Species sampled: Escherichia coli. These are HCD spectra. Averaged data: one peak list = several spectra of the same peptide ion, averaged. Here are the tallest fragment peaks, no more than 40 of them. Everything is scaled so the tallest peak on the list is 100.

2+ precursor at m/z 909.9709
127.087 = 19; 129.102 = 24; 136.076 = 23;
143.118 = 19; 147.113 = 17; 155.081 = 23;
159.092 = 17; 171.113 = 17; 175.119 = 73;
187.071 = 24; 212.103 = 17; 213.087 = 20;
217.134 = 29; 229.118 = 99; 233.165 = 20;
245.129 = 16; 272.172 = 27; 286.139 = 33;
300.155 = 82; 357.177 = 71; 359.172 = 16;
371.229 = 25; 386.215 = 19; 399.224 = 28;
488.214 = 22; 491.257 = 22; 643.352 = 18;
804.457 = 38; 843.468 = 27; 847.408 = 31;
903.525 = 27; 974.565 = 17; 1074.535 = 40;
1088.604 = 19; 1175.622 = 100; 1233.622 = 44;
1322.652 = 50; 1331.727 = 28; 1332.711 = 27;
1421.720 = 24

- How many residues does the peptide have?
  Peptide length = 19 residues.

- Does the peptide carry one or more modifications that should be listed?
  None.

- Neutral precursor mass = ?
  1817.927 Da, the result of (m/z minus 1.00728) times 2.

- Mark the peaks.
  175.119 y1, 187.071 b2, 359.172 int(GPFG), 371.229 int(AVSL), 386.215 y4-H2O, 488.214 b5, 491.257 y5, 804.457 y8, 903.525 y9, 974.565 y10, 1088.604 y11, 1331.727 y14, 1332.711 y14 iso1

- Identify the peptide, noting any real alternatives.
  GEGPFGVSNAVSLLSSAAR 99%